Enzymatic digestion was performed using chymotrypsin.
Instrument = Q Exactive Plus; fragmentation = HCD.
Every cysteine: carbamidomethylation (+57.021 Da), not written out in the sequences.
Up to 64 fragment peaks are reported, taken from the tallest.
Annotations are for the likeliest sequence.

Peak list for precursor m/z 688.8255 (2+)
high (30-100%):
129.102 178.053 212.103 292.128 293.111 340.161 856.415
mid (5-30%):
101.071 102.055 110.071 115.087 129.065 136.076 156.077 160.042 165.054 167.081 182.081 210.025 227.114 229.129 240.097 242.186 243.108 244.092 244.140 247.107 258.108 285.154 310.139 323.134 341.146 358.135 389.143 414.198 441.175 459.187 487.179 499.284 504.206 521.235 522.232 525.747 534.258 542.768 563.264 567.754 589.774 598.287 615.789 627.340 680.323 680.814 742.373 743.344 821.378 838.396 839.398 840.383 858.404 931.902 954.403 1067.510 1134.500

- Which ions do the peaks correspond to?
  y1 +Y = 182.08, y2 +Q = 310.14, y4 +PN = 521.24, b2 +LK = 242.19, b5 +GAE = 499.28, b6 +Q = 627.34, b7 +D = 742.37, b8 +N = 856.42, b10 +PN = 1067.51, b10 2+ = 534.26, b11 2+ +Q = 598.29, y2-H2O = 292.13, y2-NH3 = 293.11, y4-NH3 = 504.21, b8-H2O = 838.40, b10-NH3 2+ = 525.75, b11-NH3 2+ = 589.77, internal GAE-H2O = 240.10, internal GAE = 258.11, internal PNQ = 340.16, internal QDN = 358.14, internal DNPN = 441.18, internal EQDN = 487.18, Imm-Q = 101.07, Imm-E = 102.06, Imm-Y = 136.08

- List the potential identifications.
  1. LKGAEQDNPNQY (confident)

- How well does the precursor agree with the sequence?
  The expected m/z is 688.8257, making the error -0.3 ppm.